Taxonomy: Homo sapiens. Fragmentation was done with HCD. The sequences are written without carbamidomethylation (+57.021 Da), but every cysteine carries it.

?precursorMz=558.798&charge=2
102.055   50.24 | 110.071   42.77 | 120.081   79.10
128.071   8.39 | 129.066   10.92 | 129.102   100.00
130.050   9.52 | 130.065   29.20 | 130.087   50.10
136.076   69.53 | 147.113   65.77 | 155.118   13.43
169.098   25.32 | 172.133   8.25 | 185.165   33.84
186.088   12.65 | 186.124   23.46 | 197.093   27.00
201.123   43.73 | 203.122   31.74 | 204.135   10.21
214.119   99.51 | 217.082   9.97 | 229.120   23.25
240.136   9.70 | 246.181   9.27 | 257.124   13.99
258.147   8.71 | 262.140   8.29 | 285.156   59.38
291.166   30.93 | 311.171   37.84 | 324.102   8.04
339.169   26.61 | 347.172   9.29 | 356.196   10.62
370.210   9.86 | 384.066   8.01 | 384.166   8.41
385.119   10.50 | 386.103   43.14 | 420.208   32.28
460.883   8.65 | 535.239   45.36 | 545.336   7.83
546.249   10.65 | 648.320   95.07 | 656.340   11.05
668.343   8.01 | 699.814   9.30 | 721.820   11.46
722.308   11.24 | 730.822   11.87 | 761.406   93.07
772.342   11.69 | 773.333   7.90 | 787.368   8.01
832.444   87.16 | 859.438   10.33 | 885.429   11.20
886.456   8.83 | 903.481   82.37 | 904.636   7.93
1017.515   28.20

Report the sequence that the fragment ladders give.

For precursor m/z 558.798 and charge 2+: neutral mass 1115.581 Da.

Take water plus a proton (19.018) as the start and read the y series from the C-terminus:
y1 147.113: +128.095 = K
y2 204.135: +57.022 = G
y3 291.166: +87.031 = S
y4 420.208: +129.042 = E
y5 535.239: +115.031 = D
y6 648.320: +113.081 = L/I
y7 761.406: +113.086 = L/I
y8 832.444: +71.038 = A
y9 903.481: +71.037 = A
y10 1017.515: +114.034 = N
The last y ion falls 99.07 short of MH+, which corresponds to V

b series, reading in from the N-terminus, initial value a proton (1.007):
b2 214.119: +213.112 = a gap (could be G + R, or N + V, in either order)
b3 285.156: +71.037 = A
b4 356.196: +71.040 = A

Result: VNAAILDESGK, 1115.582 Da (calculated). Note that the steps do not separate L from I.

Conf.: 0.99
Explained peaks: 129.10 is y1-H2O+ | 214.12 is b2+ | 648.32 is y6+ | 761.41 is y7+ | 832.44 is y8+ | 903.48 is y9+ | 147.11 is y1+ | 285.16 is b3+ | 102.06 is immonium E | 130.09 is y1-NH3+ | 535.24 is y5+ | 201.12 is internal-LD-CO | 420.21 is y4+ | 291.17 is y3+ | 1017.52 is y10+ | 197.09 is b2-NH3+ | 339.17 is b4-NH3+ | 186.12 is a2+ | 229.12 is internal-LD | 257.12 is internal-NAA | 186.09 is internal-NA | 356.20 is b4+ | 204.14 is y2+ | 217.08 is internal-ES | 370.21 is internal-NAAI | 886.46 is y9-NH3+